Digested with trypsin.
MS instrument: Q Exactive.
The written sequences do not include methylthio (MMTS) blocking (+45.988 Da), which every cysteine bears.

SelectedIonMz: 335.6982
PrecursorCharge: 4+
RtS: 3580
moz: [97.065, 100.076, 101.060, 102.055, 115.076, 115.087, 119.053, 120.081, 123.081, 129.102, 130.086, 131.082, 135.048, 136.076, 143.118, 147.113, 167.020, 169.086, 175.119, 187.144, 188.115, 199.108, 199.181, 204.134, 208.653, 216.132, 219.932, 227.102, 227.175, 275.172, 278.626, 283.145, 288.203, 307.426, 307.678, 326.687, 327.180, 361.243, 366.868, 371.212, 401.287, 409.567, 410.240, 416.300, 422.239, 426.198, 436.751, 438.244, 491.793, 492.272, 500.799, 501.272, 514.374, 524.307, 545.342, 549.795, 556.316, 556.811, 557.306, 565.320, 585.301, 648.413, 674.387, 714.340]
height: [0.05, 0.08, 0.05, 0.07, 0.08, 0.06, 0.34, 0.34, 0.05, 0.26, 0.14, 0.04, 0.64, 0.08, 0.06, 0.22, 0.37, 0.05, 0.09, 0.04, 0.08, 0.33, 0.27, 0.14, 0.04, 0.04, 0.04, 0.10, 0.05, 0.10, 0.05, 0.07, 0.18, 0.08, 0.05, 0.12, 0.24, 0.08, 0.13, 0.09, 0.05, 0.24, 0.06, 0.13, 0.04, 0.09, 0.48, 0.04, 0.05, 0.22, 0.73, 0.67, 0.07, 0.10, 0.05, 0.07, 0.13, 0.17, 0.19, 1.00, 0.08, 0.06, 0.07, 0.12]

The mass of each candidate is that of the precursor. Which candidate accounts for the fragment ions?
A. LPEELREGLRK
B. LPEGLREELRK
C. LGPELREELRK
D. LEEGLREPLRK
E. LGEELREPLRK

LPEGLREELRK (B). The matched b and y ions number 6 for A, 8 for B, 6 for C, 4 for D and 4 for E.

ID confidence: 0.99
Assigned peaks: y(9)(2+) = 565.320, y(8)(2+) = 500.799, y(1)-18 = 129.102, y(10)(3+) = 409.567, y(1) = 147.113, y(9)-17(2+) = 556.811, y(1)-17 = 130.086, y(9)-18(2+) = 556.316, y(3) = 416.300, y(10)(4+) = 307.426, imm(E) = 102.055, y(5) = 674.387, y(8)-18(2+) = 491.793, y(10)(4+) isotope = 307.678, y(4) = 545.342, y(3)(2+) = 208.653